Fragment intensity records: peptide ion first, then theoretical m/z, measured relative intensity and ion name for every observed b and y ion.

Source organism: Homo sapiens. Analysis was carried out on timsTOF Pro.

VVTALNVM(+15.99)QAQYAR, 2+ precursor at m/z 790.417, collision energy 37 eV
300.192 = 59 = b3
409.219 = 56 = y3
537.278 = 53 = y4
598.356 = 77 = b6
608.315 = 69 = y5
736.374 = 67 = y6
844.460 = 39 = b8
883.409 = 100 = y7
982.477 = 43 = y8
1096.520 = 48 = y9
1209.604 = 43 = y10
1381.689 = 6 = y12
1405.714 = 16 = b13

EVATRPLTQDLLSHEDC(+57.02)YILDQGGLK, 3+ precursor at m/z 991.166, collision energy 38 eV
502.298 = 76 = y5
557.304 = 59 = b5
617.325 = 36 = y6
774.362 = 100 = y13^2
817.878 = 69 = y14^2
845.942 = 71 = b15^2
868.489 = 38 = b8
930.962 = 85 = y16^2
1006.557 = 40 = y9
1103.028 = 69 = y19^2
1121.544 = 12 = b19^2
1281.614 = 32 = y11
1337.742 = 35 = b12
1634.748 = 43 = y14

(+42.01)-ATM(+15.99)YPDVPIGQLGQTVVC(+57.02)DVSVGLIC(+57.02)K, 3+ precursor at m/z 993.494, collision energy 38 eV
533.312 = 53 = y4
575.783 = 85 = y10^2
590.333 = 66 = y5
625.318 = 68 = y11^2
674.852 = 100 = y12^2
689.401 = 76 = y6
776.433 = 68 = y7
990.529 = 54 = y9
1150.559 = 77 = y10
1249.628 = 56 = y11
1348.696 = 62 = y12

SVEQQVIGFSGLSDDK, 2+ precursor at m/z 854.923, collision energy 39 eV
262.140 = 100 = y2
572.267 = 47 = b5
634.304 = 31 = y6
671.336 = 42 = b6
721.336 = 55 = y7
841.441 = 40 = b8
868.405 = 30 = y8
925.426 = 35 = y9
1038.510 = 63 = y10
1265.637 = 42 = y12
1332.679 = 4 = b13

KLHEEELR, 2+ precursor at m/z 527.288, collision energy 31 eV
288.203 = 56 = y2
546.288 = 68 = y4
675.331 = 100 = y5
812.390 = 70 = y6
879.457 = 53 = b7
925.474 = 57 = y7

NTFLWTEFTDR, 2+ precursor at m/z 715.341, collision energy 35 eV
216.098 = 76 = b2
363.166 = 79 = b3
476.250 = 100 = b4
667.305 = 53 = y5
768.352 = 28 = y6
954.432 = 31 = y7
1067.516 = 37 = y8
1214.584 = 70 = y9

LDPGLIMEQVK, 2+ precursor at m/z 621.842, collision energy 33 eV
229.118 = 31 = b2
246.181 = 64 = y2
374.240 = 20 = y3
383.193 = 44 = b4
496.277 = 55 = b5
503.282 = 42 = y4
634.323 = 40 = y5
747.407 = 100 = y6
860.491 = 52 = y7
869.444 = 20 = b8
917.512 = 74 = y8
1014.565 = 59 = y9
1129.592 = 28 = y10